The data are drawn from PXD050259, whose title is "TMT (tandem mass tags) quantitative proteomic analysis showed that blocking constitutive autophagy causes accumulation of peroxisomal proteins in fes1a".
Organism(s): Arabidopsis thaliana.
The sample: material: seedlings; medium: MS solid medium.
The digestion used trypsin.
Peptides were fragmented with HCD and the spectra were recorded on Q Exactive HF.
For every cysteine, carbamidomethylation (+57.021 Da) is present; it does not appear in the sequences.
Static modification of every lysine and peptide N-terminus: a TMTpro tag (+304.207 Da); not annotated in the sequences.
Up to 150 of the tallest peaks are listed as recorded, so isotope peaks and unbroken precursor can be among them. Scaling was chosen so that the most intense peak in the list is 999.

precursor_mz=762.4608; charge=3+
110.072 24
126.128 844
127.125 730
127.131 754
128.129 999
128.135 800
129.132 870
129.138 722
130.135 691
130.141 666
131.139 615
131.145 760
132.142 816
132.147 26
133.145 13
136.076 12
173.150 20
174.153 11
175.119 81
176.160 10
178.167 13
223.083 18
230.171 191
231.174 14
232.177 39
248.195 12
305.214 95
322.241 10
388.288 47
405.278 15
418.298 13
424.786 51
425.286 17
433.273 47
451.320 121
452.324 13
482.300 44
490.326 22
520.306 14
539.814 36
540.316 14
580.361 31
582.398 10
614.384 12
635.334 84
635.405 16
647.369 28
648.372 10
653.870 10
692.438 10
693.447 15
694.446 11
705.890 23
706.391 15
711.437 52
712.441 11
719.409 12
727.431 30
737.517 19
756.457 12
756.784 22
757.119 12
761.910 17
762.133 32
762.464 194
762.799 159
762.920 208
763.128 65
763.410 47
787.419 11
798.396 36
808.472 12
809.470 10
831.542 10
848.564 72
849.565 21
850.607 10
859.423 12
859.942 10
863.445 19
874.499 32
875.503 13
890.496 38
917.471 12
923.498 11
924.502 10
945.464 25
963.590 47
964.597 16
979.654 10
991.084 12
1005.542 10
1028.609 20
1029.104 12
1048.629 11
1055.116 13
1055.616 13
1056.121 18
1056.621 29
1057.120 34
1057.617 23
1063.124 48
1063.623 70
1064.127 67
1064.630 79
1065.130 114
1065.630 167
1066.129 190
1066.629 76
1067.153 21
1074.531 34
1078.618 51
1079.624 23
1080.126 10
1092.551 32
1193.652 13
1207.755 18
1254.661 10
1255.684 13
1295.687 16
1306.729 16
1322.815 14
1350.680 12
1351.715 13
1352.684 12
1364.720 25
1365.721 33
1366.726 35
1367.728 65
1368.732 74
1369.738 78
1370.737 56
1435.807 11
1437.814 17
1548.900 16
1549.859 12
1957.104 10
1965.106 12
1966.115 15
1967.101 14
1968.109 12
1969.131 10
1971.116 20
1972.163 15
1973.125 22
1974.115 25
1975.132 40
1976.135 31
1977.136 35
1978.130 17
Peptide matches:
1) KLEIDDDQKLR: 99%
Molecular formula: C82[13C]21H176N20[15N]6O30; Explained intensity: 75%; Bonds covered: 8 of 10; Neutral mass: 2284.361 Da
Identified fragments: 175.119 = y1, 848.564 = y4, 424.786 = y4++, 963.590 = y5, 482.300 = y5++, 1078.618 = y6, 539.814 = y6++, 1193.652 = y7, 1306.729 = y8, 653.870 = y8++, 737.517 = b1, 850.607 = b2, 490.326 = b3++, 1207.755 = b5, 1437.814 = b7, 719.409 = b7++, 831.542 = y4-NH3, 991.084 = b9-NH3++, 756.457 = precursor-H2O+++, 756.784 = precursor-NH3+++, 762.464 = precursor+++, 305.214 = tag ion, 126.128 = reporter, 127.125 = reporter, 127.131 = reporter, 128.129 = reporter, 128.135 = reporter, 129.132 = reporter, 129.138 = reporter, 130.135 = reporter, 130.141 = reporter, 131.139 = reporter, 131.145 = reporter, 132.142 = reporter, 132.147 = reporter, 133.145 = reporter, 425.286 = y4++ isotope, 540.316 = y6++ isotope, 757.119 = precursor-NH3+++ isotope, 762.799 = precursor+++ isotope, 763.128 = precursor+++ 2nd isotope, 849.565 = y4 isotope, 964.597 = y5 isotope, 1079.624 = y6 isotope
Apparently also in the isolation window: QSDYFEK/2 at m/z 762.91, with 451.320 = y1, 520.306 = b2, 580.361 = y2, 635.334 = b3, 727.431 = y3, 798.396 = b4, 890.496 = y4, 945.464 = b5, 1092.551 = y6